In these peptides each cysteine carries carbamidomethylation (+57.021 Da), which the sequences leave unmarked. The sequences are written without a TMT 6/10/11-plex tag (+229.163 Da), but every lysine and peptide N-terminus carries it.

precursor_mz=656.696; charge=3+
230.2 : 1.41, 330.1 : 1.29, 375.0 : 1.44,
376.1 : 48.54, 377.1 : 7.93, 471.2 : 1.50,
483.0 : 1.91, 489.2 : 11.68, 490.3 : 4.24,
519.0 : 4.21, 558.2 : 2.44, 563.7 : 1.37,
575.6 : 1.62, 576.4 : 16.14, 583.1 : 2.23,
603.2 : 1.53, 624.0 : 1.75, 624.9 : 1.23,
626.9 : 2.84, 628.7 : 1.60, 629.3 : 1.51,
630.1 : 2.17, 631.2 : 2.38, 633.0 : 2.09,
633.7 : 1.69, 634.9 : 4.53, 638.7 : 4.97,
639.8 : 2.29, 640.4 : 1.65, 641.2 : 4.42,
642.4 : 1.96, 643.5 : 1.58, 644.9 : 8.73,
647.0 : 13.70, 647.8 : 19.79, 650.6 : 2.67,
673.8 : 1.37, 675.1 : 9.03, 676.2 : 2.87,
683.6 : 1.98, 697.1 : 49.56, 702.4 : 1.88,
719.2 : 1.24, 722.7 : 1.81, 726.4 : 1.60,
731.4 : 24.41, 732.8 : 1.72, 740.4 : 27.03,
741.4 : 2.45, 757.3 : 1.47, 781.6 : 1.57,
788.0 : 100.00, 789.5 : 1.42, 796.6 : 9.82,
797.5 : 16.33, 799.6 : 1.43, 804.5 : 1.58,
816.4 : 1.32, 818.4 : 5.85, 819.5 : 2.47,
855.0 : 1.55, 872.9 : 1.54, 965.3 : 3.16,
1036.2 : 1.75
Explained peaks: 376.1 (y1 +K); 489.2 (y2 +L); 576.4 (y3 +S); 675.1 (y4 +V); 818.4 (b5); 965.3 (b6 +F); 647.0 (b9²⁺ +AQE); 697.1 (b10²⁺ +V); 740.4 (b11²⁺ +S); 558.2 (y3-H2O); 731.4 (b11-H2O²⁺); 788.0 (b12-H2O²⁺); 796.6 (y12²⁺ or b12²⁺); 650.6 (parent-H2O³⁺); 490.3 (y2 iso1); 676.2 (y4 iso1); 819.5 (b5 iso1)
Call: M(+15.99)CPAIFAQEVSLK, probability 0.99
Modifications: oxidation on M1 | Molecular formula: C82[13C]8H148N18[15N]2O24S2 | Calculated monoisotopic mass: 1967.0626 Da | Explained intensity: 71% | Bonds covered: 6 of 12 | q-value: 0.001 | Observed mass: 1967.066 Da

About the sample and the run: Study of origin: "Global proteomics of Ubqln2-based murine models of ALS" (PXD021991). Species listed for the study: Homo sapiens and Mus musculus. Conditions of this sample: material: hippocampus; tmt channels: Ubqln2 knockout and wild type littermates mixed; method: TMT10-plex SPS-MS3, Orbitrap Fusion; fraction: 5. Proteolysis: trypsin. Tandem mass spectra were obtained by CID. Fragments were measured at unit resolution, so match them within 0.5 m/z.